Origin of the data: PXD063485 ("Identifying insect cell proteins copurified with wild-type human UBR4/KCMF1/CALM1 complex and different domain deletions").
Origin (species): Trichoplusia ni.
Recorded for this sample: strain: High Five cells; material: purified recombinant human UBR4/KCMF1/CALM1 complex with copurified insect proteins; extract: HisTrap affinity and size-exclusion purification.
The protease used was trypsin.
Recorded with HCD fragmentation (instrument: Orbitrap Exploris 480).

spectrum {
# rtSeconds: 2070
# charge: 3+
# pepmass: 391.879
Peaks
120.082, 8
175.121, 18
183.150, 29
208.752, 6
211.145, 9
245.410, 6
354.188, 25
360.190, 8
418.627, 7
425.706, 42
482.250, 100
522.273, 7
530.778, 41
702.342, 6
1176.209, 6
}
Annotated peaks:
  175.12 y1 +R
  360.19 y5^2+
  425.71 y6^2+ +M
  482.25 y7^2+ +L
  530.78 y8^2+ +P
  354.19 y8^3+
  211.15 b2 +LP
  702.34 y5-NH3
  183.15 a2
Putative peptide: LPLMEC(+57.02)VRR
Match confidence: high
Formula: C49H88N16O13S2 | Theoretical neutral mass: 1172.6158 Da | Explained intensity: 88% | Bond coverage: 5 of 8 | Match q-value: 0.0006 | Source protein: ATP-dependent 6-phosphofructokinase (LOC113496310, A0A7E5VSY2) | Protein positions: 348-356 | Observed mass: 1172.615 Da